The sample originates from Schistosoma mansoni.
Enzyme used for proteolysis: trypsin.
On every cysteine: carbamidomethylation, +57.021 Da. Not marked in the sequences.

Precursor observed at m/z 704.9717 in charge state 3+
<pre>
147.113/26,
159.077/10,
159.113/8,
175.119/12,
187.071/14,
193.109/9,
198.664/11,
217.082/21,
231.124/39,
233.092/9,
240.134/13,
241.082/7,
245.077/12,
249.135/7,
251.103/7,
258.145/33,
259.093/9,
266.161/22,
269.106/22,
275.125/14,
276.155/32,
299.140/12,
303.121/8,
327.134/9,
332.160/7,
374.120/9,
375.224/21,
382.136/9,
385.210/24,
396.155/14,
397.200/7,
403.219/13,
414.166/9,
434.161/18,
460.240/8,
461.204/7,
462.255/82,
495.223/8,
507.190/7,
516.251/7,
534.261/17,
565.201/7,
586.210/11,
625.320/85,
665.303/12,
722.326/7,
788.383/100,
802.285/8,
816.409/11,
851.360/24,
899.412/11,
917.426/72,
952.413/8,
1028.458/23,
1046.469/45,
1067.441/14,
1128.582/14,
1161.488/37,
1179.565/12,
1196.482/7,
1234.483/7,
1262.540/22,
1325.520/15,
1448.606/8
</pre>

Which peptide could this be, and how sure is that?
KHHMMGETDEEYYSVEK
Posterior probability: 99%
Other possibilities: none

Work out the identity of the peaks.
147.113	y1
159.077	internal-GE-CO
187.071	internal-GE
193.109	b3-H2O(2+)
217.082	internal-TD
233.092	internal-YS-H2O
241.082	internal-EE-H2O
245.077	internal-DE
249.135	b2-NH3
251.103	internal-YS
258.145	y2-H2O
259.093	internal-EE
266.161	b2
269.106	internal-HM
275.125	internal-HH
276.155	y2
299.140	internal-YY-CO
327.134	internal-YY
374.120	internal-DEE
375.224	y3
385.210	b3-H2O
396.155	internal-YYS-H2O
403.219	b3
414.166	internal-YYS
462.255	y4
516.251	b4-H2O
534.261	b4
625.320	y5
665.303	b5
722.326	b6
788.383	y6
851.360	b7
899.412	y7-H2O
917.426	y7
952.413	b8
1028.458	y8-H2O
1046.469	y8
1067.441	b9
1161.488	y9
1196.482	b10
1262.540	y10
1325.520	b11
1448.606	y12

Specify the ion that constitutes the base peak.
m/z 788.383 is assigned as y6, that is, the last 6 residues (YYSVEK), charge 1+.

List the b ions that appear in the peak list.
b2, b3, b4, b5, b6, b7, b8, b9, b10 and b11.

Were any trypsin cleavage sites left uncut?
Cleavage was missed after K1, for a total of 1.